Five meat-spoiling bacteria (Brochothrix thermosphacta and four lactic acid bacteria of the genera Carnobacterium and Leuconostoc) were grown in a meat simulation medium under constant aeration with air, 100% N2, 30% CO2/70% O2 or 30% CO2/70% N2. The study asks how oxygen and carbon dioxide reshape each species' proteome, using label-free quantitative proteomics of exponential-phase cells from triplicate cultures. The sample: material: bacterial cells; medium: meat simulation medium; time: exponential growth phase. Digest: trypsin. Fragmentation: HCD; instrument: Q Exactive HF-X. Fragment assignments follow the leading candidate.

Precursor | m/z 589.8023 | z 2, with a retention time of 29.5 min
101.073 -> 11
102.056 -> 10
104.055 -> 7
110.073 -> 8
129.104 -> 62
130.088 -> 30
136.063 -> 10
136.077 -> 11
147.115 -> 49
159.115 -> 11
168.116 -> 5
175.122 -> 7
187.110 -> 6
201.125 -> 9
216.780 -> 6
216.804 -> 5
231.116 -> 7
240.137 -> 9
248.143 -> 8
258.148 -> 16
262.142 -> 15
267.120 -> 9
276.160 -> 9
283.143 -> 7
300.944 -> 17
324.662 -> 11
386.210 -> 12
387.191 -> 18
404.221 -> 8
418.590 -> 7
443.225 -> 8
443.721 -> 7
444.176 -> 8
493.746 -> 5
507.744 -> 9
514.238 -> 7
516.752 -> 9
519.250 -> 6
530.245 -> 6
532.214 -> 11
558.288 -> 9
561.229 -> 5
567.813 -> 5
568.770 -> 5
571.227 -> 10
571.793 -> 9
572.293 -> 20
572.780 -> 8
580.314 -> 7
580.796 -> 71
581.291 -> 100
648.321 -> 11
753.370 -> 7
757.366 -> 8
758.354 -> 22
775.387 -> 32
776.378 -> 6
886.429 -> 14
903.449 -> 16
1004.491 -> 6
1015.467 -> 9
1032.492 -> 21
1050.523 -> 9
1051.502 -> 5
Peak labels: 581.291 -> parent-17^2, 580.796 -> parent-18^2, 129.104 -> y1-18, 147.115 -> y1, 775.387 -> b6, 130.088 -> y1-17, 758.354 -> b6-17, 1032.492 -> b8, 387.191 -> y3-17, 903.449 -> b7, 258.148 -> y2-18, 386.210 -> y3-18, 101.073 -> a1, 102.056 -> immonium E, 1015.467 -> b8-17, 507.744 -> b8-18^2, 276.160 -> y2, 516.752 -> b8^2, 248.143 -> a2, 443.225 -> b7-18^2, 404.221 -> y3, 443.721 -> y7-17^2, 1004.491 -> a8, 530.245 -> b4-17, 519.250 -> y4
Candidate: QFDRLDQEK (99%)
Theoretical neutral mass: 1177.5728 Da
Matched intensity: 62%
Neutral mass: 1177.590 Da
Order not shown by the fragments: Q1-L5